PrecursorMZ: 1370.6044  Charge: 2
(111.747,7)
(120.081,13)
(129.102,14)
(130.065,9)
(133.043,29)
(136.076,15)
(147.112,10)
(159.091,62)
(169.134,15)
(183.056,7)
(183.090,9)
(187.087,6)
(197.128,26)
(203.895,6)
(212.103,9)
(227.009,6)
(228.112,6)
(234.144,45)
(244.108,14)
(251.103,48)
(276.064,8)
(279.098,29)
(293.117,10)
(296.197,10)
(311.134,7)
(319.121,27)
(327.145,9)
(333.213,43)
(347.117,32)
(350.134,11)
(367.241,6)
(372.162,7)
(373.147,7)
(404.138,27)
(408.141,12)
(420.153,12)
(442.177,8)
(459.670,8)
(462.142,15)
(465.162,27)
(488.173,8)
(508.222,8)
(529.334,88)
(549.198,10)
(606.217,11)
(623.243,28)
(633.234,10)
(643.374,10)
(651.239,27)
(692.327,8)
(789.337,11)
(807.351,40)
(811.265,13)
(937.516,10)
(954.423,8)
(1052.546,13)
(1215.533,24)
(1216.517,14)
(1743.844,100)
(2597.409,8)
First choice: DYEGWC[Carbamidomethyl]WPGSSSYLDFFNPVVSK
P(correct): 0.99
Alternatives: none
Precursor mass error: -0.3 ppm
Share of listed intensity explained: 73%
Backbone bonds with an ion: 13 of 22
Measured neutral mass: 2739.194 Da
Order not shown by the fragments: D1-Y2, P8-L14, P19-V20
Fragment matches:
120.081  imm. F
129.102  y1-H2O+
133.043  imm. C(cam)
136.076  imm. Y
147.112  y1+
159.091  imm. W
169.134  int(PV-CO)
197.128  int(PV)
212.103  int(NP)
234.144  y2+
244.108  int(GW)
251.103  a2+
279.098  b2+
296.197  int(PVV)
319.121  int(WC[Carbamidomethyl]-CO)
333.213  y3+
347.117  int(WC[Carbamidomethyl])
350.134  int(YEG)
404.138  int(GWC[Carbamidomethyl])
408.141  b3+
465.162  b4+
529.334  y5+
623.243  a5+
633.234  b5-H2O+
643.374  y6+
651.239  b5+
811.265  b6+
937.516  y8+
1052.546  y9+
1743.844  y16+

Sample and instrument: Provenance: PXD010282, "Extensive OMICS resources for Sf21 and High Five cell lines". The study covers Spodoptera frugiperda and Trichoplusia ni. Experimental condition: strain: Sf21; material: cells; extract: tryptic peptides, high pH reversed-phase prefractionated; method: MaxQuant Andromeda peak list, HCD FTMS. The peptides come from proteins digested with trypsin. Fragment m/z values are singly charged equivalents where a charge could be assigned, and as recorded otherwise.